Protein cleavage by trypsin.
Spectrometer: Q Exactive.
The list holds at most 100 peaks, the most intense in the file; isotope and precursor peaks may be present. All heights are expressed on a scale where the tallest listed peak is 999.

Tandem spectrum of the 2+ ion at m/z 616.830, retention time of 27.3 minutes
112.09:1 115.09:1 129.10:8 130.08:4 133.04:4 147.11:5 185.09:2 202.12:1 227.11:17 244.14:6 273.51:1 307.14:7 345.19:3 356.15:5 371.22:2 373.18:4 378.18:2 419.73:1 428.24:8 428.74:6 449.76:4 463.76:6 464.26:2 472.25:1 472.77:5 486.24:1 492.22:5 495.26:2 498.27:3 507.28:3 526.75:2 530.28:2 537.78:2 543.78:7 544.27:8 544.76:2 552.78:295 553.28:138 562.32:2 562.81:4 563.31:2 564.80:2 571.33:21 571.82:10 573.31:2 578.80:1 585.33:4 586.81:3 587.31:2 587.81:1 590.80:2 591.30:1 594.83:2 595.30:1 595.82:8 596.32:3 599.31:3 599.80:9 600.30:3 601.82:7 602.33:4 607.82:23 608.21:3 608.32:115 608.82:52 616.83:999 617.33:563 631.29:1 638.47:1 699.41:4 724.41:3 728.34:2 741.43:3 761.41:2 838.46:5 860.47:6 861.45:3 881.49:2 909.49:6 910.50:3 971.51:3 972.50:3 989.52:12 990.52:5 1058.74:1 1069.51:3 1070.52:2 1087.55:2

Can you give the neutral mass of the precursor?
Neutral mass: 1231.645 Da; formula: (m/z − 1.00728) × 2.

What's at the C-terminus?
Lysine [K].

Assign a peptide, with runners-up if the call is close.
SREVIRNAC(cam)K
Probability correct: 0.99

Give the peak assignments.
112.09  Imm-R-17
129.10  y1-18
130.08  y1-17
133.04  Imm-C(cam)
147.11  y1
227.11  b2-17
244.14  b2
307.14  y2
345.19  a3
356.15  b3-17
371.22  b6(2+)
373.18  b3
378.18  y3
419.73  b7-17(2+)
428.24  b7(2+)
428.74  b7(2+) M+1
463.76  b8(2+)
464.26  b8(2+) M+1
472.25  b4
492.22  y4
495.26  y8(2+)
543.78  b9(2+)
564.80  y9-17(2+)
573.31  y9(2+)
585.33  b5
607.82  parent-18(2+)
608.32  parent-17(2+)
608.82  parent-17(2+) M+1
616.83  parent(2+)
617.33  parent(2+) M+1
631.29  y5-17
724.41  b6-17
741.43  b6
761.41  y6
838.46  b7-17
860.47  y7
909.49  b8-17
910.50  b8-17 M+1
971.51  y8-18
972.50  y8-17
989.52  y8
990.52  y8 M+1
1069.51  b9-17
1070.52  b9-17 M+1

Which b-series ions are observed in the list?
b2, b3, b4, b5, b6, b7, b8 and b9.

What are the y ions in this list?
y1, y2, y3, y4, y6, y7, y8 and y9.